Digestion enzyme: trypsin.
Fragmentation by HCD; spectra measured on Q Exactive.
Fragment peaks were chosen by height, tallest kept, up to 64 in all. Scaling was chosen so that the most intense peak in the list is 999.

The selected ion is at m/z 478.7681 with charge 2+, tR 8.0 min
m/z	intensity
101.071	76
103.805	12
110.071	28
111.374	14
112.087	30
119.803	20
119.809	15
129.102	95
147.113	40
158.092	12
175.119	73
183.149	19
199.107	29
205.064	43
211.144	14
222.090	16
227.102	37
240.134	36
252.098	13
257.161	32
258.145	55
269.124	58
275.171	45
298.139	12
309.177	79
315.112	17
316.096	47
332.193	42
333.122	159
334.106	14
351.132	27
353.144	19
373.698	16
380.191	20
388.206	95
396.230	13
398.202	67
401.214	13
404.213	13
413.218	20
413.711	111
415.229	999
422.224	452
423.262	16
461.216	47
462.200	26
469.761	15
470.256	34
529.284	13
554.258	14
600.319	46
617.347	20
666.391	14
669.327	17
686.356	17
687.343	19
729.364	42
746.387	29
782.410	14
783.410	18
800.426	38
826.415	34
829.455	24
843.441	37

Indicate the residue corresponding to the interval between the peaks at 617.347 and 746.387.
A gap of 129.040 fits glutamate (E), residue mass 129.043.

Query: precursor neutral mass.
That works out to 955.522 Da: (m/z − 1.00728) × 2.

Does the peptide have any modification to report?
No, none.

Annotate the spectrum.
y1 +R: 175.12
y5: 617.35
y5 2+: 309.18
y6 +E: 746.39
y6 2+: 373.70
y7 +P: 843.44
y7 2+: 422.22
b2 +IP: 211.14
b7: 782.41
y1-NH3: 158.09
y4-NH3: 529.28
y5-NH3: 600.32
y6-NH3: 729.36
y7-NH3: 826.42
y7-H2O 2+: 413.22
y7-NH3 2+: 413.71
a2: 183.15
prec-H2O 2+: 469.76
prec-NH3 2+: 470.26
internal PEA: 298.14
internal PEATNR: 669.33
Imm-R-NH3: 112.09

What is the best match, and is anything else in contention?
#1 IPEATNRR, strong, 95%

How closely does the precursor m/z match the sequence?
m/z calculated: 478.7672. Resulting error: +1.8 ppm.

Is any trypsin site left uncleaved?
Missed after R7; count 1.